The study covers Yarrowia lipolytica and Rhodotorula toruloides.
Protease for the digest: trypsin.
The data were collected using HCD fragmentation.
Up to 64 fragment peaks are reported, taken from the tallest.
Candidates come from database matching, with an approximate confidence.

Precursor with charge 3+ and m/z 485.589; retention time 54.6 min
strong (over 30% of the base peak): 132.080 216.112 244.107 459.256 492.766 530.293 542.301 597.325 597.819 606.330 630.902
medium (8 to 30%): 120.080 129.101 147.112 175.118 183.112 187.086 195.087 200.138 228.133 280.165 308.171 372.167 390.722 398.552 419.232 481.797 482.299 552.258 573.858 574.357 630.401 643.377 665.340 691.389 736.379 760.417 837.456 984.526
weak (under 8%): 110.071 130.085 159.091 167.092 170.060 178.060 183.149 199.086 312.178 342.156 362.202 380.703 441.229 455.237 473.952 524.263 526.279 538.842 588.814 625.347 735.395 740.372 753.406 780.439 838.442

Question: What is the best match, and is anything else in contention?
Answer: GWQVFGHIAPSQK
ID confidence: 99%
Alternative assignments: n/a

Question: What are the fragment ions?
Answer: {"147.112": "y1", "362.202": "y3", "459.256": "y4", "530.293": "y5", "643.377": "y6", "780.439": "y7", "390.722": "y7(2+)", "837.456": "y8", "419.232": "y8(2+)", "984.526": "y9", "492.766": "y9(2+)", "542.301": "y10(2+)", "606.330": "y11(2+)", "244.107": "b2", "372.167": "b3", "129.101": "y1-H2O", "130.085": "y1-NH3", "597.325": "y11-H2O(2+)", "597.819": "y11-NH3(2+)", "216.112": "a2", "167.092": "internal GH-CO", "195.087": "internal GH", "200.138": "internal QV-CO", "228.133": "internal QV", "308.171": "internal GHI", "342.156": "internal FGH", "455.237": "internal FGHI", "110.071": "H immonium", "120.080": "F immonium", "159.091": "W immonium"}

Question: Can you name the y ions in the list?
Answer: y1, y3, y4, y5, y6, y7, y8, y9, y10 and y11.